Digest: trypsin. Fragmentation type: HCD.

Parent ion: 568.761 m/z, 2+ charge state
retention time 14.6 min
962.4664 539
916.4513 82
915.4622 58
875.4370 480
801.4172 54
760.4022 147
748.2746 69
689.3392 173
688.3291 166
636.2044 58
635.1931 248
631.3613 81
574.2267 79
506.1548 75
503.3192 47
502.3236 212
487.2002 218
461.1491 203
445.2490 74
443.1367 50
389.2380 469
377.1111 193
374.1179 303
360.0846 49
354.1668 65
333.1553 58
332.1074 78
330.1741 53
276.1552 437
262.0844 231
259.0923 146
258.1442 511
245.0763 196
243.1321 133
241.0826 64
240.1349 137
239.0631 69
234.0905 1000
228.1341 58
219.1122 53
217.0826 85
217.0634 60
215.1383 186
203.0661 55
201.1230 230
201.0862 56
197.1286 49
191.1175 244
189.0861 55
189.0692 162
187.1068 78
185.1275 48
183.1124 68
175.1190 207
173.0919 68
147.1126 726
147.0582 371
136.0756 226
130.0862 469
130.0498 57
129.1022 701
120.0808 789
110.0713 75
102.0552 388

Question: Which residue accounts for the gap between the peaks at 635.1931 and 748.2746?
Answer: A residue mass of 113.0841, that of leucine or isoleucine (L/I), matches the observed gap of 113.0815.

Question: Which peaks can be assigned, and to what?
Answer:
102.0552,imm. E
129.1022,y1-H2O
130.0862,y1-NH3
147.0582,a1
147.1126,y1
203.0661,internal-SD
215.1383,internal-EI-CO
217.0826,internal-DE-CO
234.0905,a2
241.0826,internal-EE-H2O
243.1321,internal-EI
245.0763,internal-DE
258.1442,y2-H2O
259.0923,internal-EE
262.0844,b2
276.1552,y2
332.1074,internal-SDE
374.1179,internal-DEE
377.1111,b3
389.2380,y3
461.1491,internal-SDEE
487.2002,internal-DEEI
502.3236,y4
506.1548,b4
631.3613,y5
635.1931,b5
748.2746,b6
760.4022,y6
875.4370,y7
962.4664,y8

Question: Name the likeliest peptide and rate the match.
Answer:
* (carb)-MSDEEILEK - 0.99